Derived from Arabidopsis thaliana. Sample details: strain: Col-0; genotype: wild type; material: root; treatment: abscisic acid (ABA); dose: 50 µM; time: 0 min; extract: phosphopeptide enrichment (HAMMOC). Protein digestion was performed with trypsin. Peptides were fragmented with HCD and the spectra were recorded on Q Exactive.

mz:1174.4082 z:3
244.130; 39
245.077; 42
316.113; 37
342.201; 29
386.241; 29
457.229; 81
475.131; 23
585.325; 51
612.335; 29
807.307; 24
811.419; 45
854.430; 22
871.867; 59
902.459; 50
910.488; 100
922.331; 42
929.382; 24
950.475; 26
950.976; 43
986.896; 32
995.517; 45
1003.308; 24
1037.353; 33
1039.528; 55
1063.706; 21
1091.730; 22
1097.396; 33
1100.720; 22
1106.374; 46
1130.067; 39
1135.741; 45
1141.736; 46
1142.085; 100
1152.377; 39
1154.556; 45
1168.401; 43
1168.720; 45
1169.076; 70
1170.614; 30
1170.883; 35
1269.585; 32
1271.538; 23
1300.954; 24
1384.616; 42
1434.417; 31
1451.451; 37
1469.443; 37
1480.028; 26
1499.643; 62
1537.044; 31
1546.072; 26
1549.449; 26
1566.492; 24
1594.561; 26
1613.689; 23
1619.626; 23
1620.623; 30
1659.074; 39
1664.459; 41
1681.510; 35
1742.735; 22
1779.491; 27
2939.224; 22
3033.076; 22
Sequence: IDLDKPEVEDDDDNEDDDS(+79.97)DDDDKDDDEAD
ID confidence: 99%
Chemical formula: C132H194N33O78P
Calculated mass: 3520.1966 Da
Mass error: +1.8 ppm
Matched intensity: 60%
Backbone bonds with an ion: 22 of 29
Identified fragments: 807.307 [y7]; 922.331 [y8 +D]; 1037.353 [y9 +D]; 1152.377 [y10 +D]; 1434.417 [y12 +S(+79.97)D]; 1549.449 [y13 +D]; 1664.459 [y14 +D]; 1779.491 [y15 +D]; 342.201 [b3 +IDL]; 457.229 [b4 +D]; 585.325 [b5 +K]; 811.419 [b7 +PE]; 910.488 [b8 +V]; 1039.528 [b9 +E]; 1154.556 [b10 +D]; 1269.585 [b11 +D]; 1384.616 [b12 +D]; 1499.643 [b13 +D]; 1613.689 [b14 +N]; 1742.735 [b15 +E]; 871.867 [b15^2]; 929.382 [b16^2 +D]; 986.896 [b17^2 +D]; 1537.044 [b26^2]; 1594.561 [b27^2 +D]; 1659.074 [b28^2 +E]; 316.113 [y3-H2O]; 1451.451 [y13-H3PO4]; 1566.492 [y14-H3PO4]; 1681.510 [y15-H3PO4]; 1141.736 [parent-H3PO4^3]; 1168.401 [parent-H2O^3]; 1168.720 [parent-NH3^3]; 244.130 [internal-DK]; 245.077 [internal-ED]; 475.131 [internal-EDDD]